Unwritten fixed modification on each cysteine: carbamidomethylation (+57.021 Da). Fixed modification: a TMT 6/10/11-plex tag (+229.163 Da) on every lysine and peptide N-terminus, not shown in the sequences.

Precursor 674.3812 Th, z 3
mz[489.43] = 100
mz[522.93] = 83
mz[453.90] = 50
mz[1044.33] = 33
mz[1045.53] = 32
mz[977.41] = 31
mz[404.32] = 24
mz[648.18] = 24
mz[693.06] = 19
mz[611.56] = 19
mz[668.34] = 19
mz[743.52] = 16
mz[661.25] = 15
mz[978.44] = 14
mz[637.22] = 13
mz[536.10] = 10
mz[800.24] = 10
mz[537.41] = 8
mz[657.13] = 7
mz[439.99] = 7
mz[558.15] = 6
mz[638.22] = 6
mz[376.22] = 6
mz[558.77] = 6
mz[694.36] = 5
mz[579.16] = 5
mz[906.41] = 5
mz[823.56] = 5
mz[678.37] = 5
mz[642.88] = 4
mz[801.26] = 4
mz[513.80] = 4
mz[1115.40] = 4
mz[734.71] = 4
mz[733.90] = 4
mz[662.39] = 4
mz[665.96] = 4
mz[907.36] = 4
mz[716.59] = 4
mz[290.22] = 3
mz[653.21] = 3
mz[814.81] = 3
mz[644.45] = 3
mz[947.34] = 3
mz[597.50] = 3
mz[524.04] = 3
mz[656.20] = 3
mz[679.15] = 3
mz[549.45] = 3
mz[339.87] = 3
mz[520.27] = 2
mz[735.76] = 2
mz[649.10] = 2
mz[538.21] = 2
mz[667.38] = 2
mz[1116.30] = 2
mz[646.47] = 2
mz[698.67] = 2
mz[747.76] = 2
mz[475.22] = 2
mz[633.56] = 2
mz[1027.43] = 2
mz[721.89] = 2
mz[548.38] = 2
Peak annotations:
mz,ion
489.43,b7^2
522.93,y6^2
453.90,b6^2
1044.33,y6
977.41,b7
404.32,b5^2
693.06,b10^2
611.56,b9^2
668.34,p-18^3
743.52,b11^2
661.25,b4-17
978.44,b7 iso1
637.22,y3
536.10,y2
800.24,y4
558.15,y7^2
638.22,y3 iso1
376.22,y1
579.16,b3
906.41,b6
678.37,b4
801.26,y4 iso1
1115.40,y7
662.39,b4-17 iso1
907.36,b6 iso1
947.34,y5
1116.30,y7 iso1
Shortlist:
1. VIHVEVAPFYTCK [99%]
Modified residues: only the fixed ones
Molecular formula: C89[13C]8H151N19[15N]2O23S
Error: -0.2 ppm
Bond coverage: 10 of 12
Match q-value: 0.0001
Protein's organism: Mus musculus

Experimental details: The sample was prepared from Mus musculus. The protease here was trypsin. The experiment used CID for fragmentation. MS2 resolution: low (0.5 m/z tolerance).